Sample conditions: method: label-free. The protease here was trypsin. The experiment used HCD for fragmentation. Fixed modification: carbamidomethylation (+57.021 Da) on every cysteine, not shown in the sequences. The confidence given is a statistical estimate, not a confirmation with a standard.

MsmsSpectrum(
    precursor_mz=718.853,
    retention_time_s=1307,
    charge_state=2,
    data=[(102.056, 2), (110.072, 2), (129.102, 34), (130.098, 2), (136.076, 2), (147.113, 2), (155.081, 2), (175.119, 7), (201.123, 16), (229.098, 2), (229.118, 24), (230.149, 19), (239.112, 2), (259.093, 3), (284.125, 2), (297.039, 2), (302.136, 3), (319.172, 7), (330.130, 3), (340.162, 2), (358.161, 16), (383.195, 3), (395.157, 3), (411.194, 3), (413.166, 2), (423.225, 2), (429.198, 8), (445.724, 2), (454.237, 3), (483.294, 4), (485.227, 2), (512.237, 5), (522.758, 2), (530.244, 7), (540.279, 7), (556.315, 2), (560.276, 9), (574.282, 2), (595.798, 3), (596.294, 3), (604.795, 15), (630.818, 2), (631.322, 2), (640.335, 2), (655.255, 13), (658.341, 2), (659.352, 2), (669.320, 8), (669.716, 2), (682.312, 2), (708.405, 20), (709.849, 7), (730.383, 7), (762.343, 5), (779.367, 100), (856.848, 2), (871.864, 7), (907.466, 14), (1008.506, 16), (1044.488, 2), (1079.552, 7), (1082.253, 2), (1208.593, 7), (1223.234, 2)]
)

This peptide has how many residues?
Residues: 13.

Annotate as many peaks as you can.
mz,ion
175.12,y1 +R
319.17,y3 +SG
682.31,y6 +SFE
779.37,y7 +P
907.47,y8 +K
454.24,y8 2+
1008.51,y9 +T
1079.55,y10 +A
540.28,y10 2+
1208.59,y11 +Q(deam)
604.80,y11 2+
669.32,y12 2+ +E
229.12,b2 +VE
358.16,b3 +Q(deam)
429.20,b4 +A
530.24,b5 +T
658.34,b6 +K
762.34,y7-NH3
445.72,y8-NH3 2+
595.80,y11-H2O 2+
596.29,y11-NH3 2+
411.19,b4-H2O
512.24,b5-H2O
640.34,b6-H2O
201.12,a2
709.85,precursor-H2O 2+
230.15,internal-TK
259.09,internal-EQ(deam)
284.13,internal-Q(deam)AT-H2O
302.14,internal-Q(deam)AT
330.13,internal-EQ(deam)A
102.06,Imm-E

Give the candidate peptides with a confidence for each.
#1 VEQ(deam)ATKPSFESGR - confident, 99%

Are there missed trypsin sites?
No missed sites.

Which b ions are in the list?
b2, b3, b4, b5 and b6.

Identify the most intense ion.
The peak at m/z 779.367 belongs to y7, i.e. the last 7 residues (PSFESGR), charge 1+.

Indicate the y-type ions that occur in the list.
y1, y3, y6, y7, y8, y9, y10, y11 and y12.